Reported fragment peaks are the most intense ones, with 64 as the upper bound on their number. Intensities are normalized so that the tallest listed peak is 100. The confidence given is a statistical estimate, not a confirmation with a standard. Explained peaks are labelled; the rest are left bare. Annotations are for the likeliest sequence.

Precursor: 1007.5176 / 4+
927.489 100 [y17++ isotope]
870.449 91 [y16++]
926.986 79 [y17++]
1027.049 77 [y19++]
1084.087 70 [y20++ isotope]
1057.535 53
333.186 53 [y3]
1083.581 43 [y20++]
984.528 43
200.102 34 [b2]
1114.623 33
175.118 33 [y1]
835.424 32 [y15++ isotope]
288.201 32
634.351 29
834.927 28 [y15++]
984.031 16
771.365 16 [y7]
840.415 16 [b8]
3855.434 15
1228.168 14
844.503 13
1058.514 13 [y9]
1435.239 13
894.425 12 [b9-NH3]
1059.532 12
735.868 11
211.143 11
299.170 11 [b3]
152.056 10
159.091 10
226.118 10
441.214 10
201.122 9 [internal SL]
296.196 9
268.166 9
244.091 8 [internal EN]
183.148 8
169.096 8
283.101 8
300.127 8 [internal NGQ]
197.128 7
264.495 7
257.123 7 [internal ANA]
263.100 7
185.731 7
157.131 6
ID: AQVENGQIATFGDQDSSLLSILAQANALLMRPPEDSAR (90%)
Molecular formula: C171H280N50O60S
Monoisotopic mass: 4026.0117 Da
Matched intensity: 64%
Bonds covered: 12 of 37
Source protein: Molybdopterin molybdenumtransferase (moaA, Q5LRH5)
Position in protein: 341-378
Protein's organism: Ruegeria pomeroyi
Stretches of unproven order: A1-Q2, E4-I8, A9-L18, S20-I21, Q24-L29, M30-R31, P32-D35, S36-A37

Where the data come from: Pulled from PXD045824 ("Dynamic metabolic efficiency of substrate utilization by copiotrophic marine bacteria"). Species in the dataset: Alteromonas macleodii and Ruegeria pomeroyi DSS-3. Conditions of this sample: strain: DSS-3; material: cells; medium: glucose + acetate. Proteolysis was carried out with trypsin. Spectra were acquired on Orbitrap Fusion.